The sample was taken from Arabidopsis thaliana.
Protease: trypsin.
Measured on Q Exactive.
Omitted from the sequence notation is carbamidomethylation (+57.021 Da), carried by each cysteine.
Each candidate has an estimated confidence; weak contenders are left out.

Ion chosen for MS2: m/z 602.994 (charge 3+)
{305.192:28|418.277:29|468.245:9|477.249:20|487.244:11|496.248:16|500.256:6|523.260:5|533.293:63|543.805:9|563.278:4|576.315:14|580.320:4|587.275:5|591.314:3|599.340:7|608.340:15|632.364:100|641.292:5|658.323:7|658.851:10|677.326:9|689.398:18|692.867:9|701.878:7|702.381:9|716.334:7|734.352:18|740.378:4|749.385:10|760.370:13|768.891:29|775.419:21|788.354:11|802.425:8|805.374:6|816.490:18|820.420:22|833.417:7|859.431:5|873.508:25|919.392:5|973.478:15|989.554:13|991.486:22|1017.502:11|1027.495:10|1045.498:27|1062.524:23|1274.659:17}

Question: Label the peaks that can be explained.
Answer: 533.293 [y5]; 632.364 [y6]; 816.490 [y8]; 873.508 [y9]; 701.878 [y14++]; 775.419 [y15++]; 749.385 [b7]; 820.420 [b8]; 991.486 [b10]; 496.248 [b10++]; 1062.524 [b11]; 973.478 [b10-H2O]; 487.244 [b10-H2O++]; 1045.498 [b11-NH3]; 702.381 [y14++ isotope]

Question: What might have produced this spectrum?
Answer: GTVFKTDANGALVDISAK, probability 99%

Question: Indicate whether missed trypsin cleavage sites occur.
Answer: 1 skipped, after K5.

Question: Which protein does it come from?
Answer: Small ribosomal subunit protein bS1c (RPS1, Q93VC7), residues 104 to 121 (other genes whose proteins hold it: 2).

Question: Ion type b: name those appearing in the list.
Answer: b7, b8, b10 and b11.